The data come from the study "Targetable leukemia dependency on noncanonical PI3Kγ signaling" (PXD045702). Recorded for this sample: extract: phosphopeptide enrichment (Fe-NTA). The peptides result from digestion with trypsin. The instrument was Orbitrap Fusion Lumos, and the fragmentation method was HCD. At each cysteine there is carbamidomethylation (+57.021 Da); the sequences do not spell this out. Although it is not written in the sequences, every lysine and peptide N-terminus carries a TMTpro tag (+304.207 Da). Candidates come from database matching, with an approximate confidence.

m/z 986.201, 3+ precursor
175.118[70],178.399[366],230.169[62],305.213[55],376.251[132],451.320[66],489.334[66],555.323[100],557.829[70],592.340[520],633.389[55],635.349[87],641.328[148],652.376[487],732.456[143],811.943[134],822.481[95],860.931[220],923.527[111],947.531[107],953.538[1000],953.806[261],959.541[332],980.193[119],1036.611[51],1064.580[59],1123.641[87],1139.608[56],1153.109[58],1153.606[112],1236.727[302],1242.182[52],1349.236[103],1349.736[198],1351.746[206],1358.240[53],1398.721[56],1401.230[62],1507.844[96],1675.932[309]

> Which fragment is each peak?
y1 = 175.118 | y5 = 555.323 | y6 = 652.376 | y8 = 822.481 | y9 = 923.527 | y10 = 1036.611 | y11 = 1123.641 | y12 = 1236.727 | y13 = 1351.746 | y15 = 1507.844 | y17 = 1675.932 | b1 = 376.251 | b2 = 489.334 | b4 = 633.389 | b5 = 732.456 | b8^2 = 557.829 | b9^2 = 641.328 | b14^2 = 860.931 | b20^2 = 1153.109 | y6-17 = 635.349 | y22-18^2 = 1153.606 | y25-98^2 = 1242.182 | b9-98^2 = 592.340 | b14-98^2 = 811.943 | precursor-98^3 = 953.538 | precursor-18^3 = 980.193 | cleaved tag = 305.213

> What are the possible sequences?
AIGSVPERS[+79.9663]PAGVDLSLTGLPPPVSR 0.99

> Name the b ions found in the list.
b1, b2, b4, b5, b8, b9, b14 and b20.

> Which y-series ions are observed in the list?
y1, y5, y6, y8, y9, y10, y11, y12, y13, y15 and y17.

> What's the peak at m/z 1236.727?
m/z: 1236.727 | Ion: y12 | Description: the last 12 residues (LSLTGLPPPVSR), charge 1+

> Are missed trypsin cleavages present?
1 in total, after R8.